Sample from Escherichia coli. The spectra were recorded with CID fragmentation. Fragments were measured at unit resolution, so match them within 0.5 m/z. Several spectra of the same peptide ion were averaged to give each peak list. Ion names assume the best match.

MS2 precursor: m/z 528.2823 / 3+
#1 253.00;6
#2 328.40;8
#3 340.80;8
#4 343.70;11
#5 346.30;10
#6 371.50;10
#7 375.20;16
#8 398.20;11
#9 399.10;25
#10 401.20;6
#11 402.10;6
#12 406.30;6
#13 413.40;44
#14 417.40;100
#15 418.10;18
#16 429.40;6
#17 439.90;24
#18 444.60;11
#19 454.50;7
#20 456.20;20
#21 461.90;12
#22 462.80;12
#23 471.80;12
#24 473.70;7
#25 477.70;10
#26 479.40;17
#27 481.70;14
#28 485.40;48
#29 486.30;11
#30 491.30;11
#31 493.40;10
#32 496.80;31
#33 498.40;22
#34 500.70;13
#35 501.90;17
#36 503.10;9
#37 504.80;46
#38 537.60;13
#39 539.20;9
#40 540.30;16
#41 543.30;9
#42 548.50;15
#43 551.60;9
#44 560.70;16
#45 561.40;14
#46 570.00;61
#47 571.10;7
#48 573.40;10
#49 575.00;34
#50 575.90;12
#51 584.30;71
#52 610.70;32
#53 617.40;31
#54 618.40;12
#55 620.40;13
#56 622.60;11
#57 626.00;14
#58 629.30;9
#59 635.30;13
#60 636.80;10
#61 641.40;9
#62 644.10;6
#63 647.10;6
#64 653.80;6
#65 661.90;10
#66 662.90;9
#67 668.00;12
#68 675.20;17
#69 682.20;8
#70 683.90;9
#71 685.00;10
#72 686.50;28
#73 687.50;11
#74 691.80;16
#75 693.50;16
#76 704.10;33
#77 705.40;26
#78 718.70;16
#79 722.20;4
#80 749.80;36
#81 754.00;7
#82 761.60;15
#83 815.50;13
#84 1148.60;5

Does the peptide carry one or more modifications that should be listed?
None to report.

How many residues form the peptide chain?
Its length is 15 residues.

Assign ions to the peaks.
- y(3), 346.30
- y(5)^2, 253.00
- y(6), 617.40
- y(9)^2, 481.70
- y(12)^2, 622.60
- b(10)^2, 540.30
- b(11)^2, 584.30
- b(11)-H2O, 1148.60
- b(11)-H2O^2, 575.00
- y(4) or y(8)^2, 417.40
- y(6) iso1, 618.40

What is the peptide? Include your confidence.
1) LPEPLAEESLSAQAK, 0.99

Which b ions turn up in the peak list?
b10 and b11.

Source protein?
Bifunctional glutamine synthetase adenylyltransferase/adenylyl-removing enzyme (glnE, P30870), residues 19 to 33.